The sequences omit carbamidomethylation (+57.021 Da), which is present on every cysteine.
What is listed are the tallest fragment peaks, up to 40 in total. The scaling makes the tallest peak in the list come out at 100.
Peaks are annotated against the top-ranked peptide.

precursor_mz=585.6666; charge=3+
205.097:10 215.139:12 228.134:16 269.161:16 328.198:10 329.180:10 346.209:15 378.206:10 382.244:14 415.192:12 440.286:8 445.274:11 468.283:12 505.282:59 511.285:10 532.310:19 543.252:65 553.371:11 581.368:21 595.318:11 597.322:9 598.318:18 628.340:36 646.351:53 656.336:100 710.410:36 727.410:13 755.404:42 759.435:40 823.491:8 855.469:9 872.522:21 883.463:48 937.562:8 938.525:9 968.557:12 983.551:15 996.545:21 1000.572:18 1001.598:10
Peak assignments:
y3 +QAK 346.209
y4 +V 445.274
y5 +S 532.310
y6 +N 646.351
y7 +L 759.435
y8 +L 872.522
y9 +Q 1000.572
b3 +REE 415.192
b4 +Q 543.252
b5 +I 656.336
b6 +V 755.404
b6(2+) 378.206
b7 +Q 883.463
b8 +L 996.545
y3-H2O 328.198
y3-NH3 329.180
y6-H2O 628.340
y9-NH3 983.551
a6 727.410
a7 855.469
a8 968.557
int. VQ 228.134
Proposed sequence: REEQIVQLLNSVQAK
Confidence in the match: 0.99
Formula: C75H131N23O25; Calculated monoisotopic mass: 1753.9686 Da; Error: +5.3 ppm; Share of listed intensity explained: 68%; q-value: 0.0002

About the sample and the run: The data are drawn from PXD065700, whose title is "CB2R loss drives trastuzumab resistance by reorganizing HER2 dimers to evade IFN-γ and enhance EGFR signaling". Taxonomy: Homo sapiens. Experimental condition: strain: HEK293T; material: cells; genotype: wild type. enzyme=trypsin. Setup: Q Exactive, HCD.